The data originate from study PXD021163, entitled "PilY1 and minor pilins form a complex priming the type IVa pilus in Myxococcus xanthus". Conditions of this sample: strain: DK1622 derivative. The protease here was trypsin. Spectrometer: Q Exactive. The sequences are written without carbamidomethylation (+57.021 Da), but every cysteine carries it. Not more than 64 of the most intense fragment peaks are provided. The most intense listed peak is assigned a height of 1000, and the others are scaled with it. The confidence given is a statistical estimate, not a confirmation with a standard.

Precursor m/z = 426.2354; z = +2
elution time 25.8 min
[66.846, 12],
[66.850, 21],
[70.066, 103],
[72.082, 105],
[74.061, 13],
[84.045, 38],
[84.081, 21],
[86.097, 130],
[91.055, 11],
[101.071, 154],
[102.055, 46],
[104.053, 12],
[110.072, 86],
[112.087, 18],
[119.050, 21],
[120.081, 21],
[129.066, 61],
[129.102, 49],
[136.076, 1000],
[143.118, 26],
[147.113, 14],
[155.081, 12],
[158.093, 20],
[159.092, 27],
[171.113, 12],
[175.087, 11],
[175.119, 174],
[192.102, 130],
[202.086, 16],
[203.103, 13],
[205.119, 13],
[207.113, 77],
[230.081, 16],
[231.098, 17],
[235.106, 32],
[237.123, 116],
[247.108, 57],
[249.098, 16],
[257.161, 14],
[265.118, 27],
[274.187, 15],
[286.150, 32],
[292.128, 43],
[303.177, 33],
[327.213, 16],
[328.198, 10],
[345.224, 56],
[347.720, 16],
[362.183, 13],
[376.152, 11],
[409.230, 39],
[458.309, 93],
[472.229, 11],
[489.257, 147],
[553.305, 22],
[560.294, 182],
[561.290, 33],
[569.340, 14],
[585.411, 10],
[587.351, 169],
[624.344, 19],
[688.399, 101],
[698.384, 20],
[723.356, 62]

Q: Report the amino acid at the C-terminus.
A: Arginine (R)

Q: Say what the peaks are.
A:
  175.119 y1
  274.187 y2
  345.224 y3
  458.309 y4
  587.351 y5
  688.399 y6
  265.118 b2
  158.093 y1-NH3
  257.161 y2-NH3
  327.213 y3-H2O
  328.198 y3-NH3
  569.340 y5-H2O
  247.108 b2-H2O
  376.152 b3-H2O
  237.123 a2
  143.118 internal AV-CO
  171.113 internal AV
  203.103 internal TE-CO
  231.098 internal TE
  72.082 imm V
  74.061 imm T
  84.045 imm E-H2O
  86.097 imm L/I
  102.055 imm E
  112.087 imm R-NH3
  136.076 imm Y

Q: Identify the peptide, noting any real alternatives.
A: YTELAVR
Assignment confidence: very high, 99%
Not ruled out: none

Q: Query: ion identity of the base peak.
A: The ion imm Y gives the peak at m/z 136.076; it corresponds to the immonium ion of tyrosine.